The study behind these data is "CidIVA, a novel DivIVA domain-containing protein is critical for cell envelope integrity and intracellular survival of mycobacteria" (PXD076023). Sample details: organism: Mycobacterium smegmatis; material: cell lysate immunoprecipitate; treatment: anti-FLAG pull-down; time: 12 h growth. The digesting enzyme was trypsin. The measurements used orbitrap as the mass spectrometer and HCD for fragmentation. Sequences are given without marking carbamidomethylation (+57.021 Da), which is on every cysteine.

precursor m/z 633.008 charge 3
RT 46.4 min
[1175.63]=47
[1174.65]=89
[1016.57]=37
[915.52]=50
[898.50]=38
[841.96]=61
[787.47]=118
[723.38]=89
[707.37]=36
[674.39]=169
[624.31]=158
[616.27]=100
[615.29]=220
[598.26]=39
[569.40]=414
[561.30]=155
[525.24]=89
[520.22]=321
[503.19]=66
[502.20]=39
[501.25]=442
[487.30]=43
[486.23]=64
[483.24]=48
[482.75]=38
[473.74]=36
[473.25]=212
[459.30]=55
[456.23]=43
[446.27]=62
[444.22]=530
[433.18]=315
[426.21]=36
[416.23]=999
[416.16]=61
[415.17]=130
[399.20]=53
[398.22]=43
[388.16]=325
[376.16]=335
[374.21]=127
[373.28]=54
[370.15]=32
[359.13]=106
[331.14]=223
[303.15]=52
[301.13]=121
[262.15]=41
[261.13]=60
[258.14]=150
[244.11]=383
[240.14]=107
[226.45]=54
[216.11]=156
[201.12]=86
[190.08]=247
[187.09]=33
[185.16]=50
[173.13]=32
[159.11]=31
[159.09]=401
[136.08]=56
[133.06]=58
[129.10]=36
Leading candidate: HSSVNVVGTTQLLDALSR
Confidence: 90%
Modified residues: none; Intensity explained: 13%; Backbone bonds with an ion: 10 of 17; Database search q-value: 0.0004; Measured neutral mass: 1896.002 Da
Peaks accounted for: {"y2+": 262.15, "y4+": 446.27, "y5+": 561.30, "y6+": 674.39, "y7+": 787.47, "y8+": 915.52, "y9+": 1016.57, "y11+": 1174.65, "b5+": 525.24, "b6+": 624.31, "b7+": 723.38, "y8-NH3+": 898.50, "b10-H2O++": 482.75, "b10-NH3++": 483.24}